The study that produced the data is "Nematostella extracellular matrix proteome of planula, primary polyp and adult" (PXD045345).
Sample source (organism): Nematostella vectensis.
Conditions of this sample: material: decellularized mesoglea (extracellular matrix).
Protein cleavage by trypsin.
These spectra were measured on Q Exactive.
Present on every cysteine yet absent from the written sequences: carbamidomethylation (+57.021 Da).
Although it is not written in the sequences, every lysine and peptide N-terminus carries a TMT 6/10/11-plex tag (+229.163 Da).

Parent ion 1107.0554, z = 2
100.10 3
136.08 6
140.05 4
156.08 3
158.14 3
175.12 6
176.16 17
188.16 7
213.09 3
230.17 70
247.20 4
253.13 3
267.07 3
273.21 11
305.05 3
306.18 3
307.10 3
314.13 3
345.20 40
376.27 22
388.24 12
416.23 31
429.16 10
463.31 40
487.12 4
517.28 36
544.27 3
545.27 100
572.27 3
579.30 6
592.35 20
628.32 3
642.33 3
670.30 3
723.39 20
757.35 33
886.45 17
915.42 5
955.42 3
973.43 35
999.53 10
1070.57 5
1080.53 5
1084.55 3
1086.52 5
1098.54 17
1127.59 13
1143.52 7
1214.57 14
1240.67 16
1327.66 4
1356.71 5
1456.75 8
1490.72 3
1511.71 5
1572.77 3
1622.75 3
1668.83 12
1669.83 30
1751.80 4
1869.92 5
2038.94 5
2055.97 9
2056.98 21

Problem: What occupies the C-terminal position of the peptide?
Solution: K (lysine).

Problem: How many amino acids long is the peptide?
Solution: It has 16 residues.

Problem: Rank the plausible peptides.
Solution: DAEPDTDLGALYMESK - 0.99

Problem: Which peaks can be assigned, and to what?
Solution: immonium Y (136.08), int(PD) (213.09), intact tag (230.17), int(PDT) (314.13), b1 (345.20), y1 (376.27), a2 (388.24), b2 (416.23), int(PDTD) (429.16), y2 (463.31), a3 (517.28), b3 (545.27), y3 (592.35), b4 (642.33), y4 (723.39), b5 (757.35), y5 (886.45), b7-18 (955.42), b7 (973.43), y6 (999.53), y7 (1070.57), b8 (1086.52), precursor-17^2 (1098.54), y8 (1127.59), b10 (1214.57), y9 (1240.67), b11 (1327.66), y11 (1456.75), b12 (1490.72), y13 (1668.83)

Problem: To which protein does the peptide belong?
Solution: Uncharacterized protein (NEMVEDRAFT_v1g240898, A7RV51), residues 773 to 788.

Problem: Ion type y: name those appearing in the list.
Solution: y1, y2, y3, y4, y5, y6, y7, y8, y9, y11 and y13.

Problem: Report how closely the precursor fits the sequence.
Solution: Theory gives m/z 1107.0560; the error is then -0.6 ppm.